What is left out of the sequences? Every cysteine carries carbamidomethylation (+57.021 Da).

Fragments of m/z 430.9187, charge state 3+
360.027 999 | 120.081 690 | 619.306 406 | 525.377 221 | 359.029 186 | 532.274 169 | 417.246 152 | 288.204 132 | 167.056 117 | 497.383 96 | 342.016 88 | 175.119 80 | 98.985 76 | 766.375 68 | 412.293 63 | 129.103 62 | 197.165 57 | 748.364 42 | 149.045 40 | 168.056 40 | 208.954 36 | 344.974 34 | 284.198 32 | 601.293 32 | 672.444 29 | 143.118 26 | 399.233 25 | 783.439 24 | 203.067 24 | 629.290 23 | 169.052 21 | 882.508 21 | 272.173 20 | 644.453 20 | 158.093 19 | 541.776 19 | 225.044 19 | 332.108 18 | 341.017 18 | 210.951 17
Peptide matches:
- KILGLFSDELR - 0.99
Modified residues: none
Chemical formula: C59H99N15O17
Calculated monoisotopic mass: 1289.7343 Da
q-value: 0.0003
Protein: DEAD/DEAH box helicase family protein (HWQ14_10605, A0A7H8UE78)
Protein positions: 184-194
Organism: Enterobacter cloacae
Annotated peaks:
m/z 175.119: y1+ +R
m/z 288.204: y2+ +L
m/z 417.246: y3+ +E
m/z 532.274: y4+ +D
m/z 619.306: y5+ +S
m/z 766.375: y6+ +F
m/z 412.293: b4+
m/z 525.377: b5+ +L
m/z 672.444: b6+ +F
m/z 158.093: y1-NH3+
m/z 399.233: y3-H2O+
m/z 601.293: y5-H2O+
m/z 748.364: y6-H2O+
m/z 497.383: a5+
m/z 644.453: a6+
m/z 203.067: int. SD
m/z 284.198: int. ILG
m/z 332.108: int. SDE
m/z 120.081: immonium F

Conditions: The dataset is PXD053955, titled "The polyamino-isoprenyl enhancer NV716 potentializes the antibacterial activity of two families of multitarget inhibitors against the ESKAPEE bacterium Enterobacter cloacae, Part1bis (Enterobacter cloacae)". The material is from Enterobacter cloacae. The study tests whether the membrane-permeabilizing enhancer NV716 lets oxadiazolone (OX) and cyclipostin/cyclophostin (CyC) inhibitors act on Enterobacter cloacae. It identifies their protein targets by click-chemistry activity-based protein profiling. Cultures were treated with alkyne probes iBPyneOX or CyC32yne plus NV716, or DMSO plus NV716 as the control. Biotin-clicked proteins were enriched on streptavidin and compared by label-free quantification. Recorded for this sample: strain: ATCC 23355; material: cell lysate; extract: streptavidin enrichment of click-labelled proteins. Protein digestion was performed with trypsin. Acquisition was done on Q Exactive Plus. Note that fragments of known charge are reported as if singly charged.